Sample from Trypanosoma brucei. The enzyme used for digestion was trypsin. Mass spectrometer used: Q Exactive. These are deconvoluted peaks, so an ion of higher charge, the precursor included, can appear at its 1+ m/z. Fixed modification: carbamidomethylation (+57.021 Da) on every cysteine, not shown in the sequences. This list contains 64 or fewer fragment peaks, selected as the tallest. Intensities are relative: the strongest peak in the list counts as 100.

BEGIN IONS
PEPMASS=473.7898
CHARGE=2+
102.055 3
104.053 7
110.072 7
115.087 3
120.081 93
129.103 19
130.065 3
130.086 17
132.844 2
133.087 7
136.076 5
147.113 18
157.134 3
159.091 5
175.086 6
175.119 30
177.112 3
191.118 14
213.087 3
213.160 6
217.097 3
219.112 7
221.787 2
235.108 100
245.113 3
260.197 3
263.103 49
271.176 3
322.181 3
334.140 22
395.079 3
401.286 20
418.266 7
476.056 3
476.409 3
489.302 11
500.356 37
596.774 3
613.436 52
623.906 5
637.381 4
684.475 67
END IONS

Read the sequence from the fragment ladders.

For the precursor at m/z 473.7898 in charge state 2+, the neutral mass is 945.565 Da.

The y series is read from the C-terminus and starts from water plus a proton (19.018):
y1 175.119: +156.101 = R
y3 401.286: +226.167 = tentatively L/I + L/I
y4 500.356: +99.070 = V
y5 613.436: +113.080 = L/I
y6 684.475: +71.039 = A
The whole peptide (MH+) lies 262.10 above the last y ion, matching tentatively D + F, or M + M, order unknown

b series, N-terminal end first, starting from the mass of a proton (1.007):
b2 263.103: +262.096 = tentatively D + F, or M + M, order unknown
b3 334.140: +71.037 = A

These singly charged ions give only part of the sequence: {262.096}ALV{226.167}R. L is written for L/I.

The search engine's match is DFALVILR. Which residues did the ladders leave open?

The gap of 262.096 is DF, calculated 262.095.
The gap of 226.167 is IL, calculated 226.168.
Total: 945.565 Da calculated, 945.565 Da from the precursor.

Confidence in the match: 99%
Peak annotations:
  175.119 y1
  401.286 y3
  500.356 y4
  613.436 y5
  684.475 y6
  263.103 b2
  334.140 b3
  271.176 y2-NH3
  235.108 a2
  191.118 internal FA-CO
  213.160 internal LV
  219.112 internal FA
  120.081 imm(F)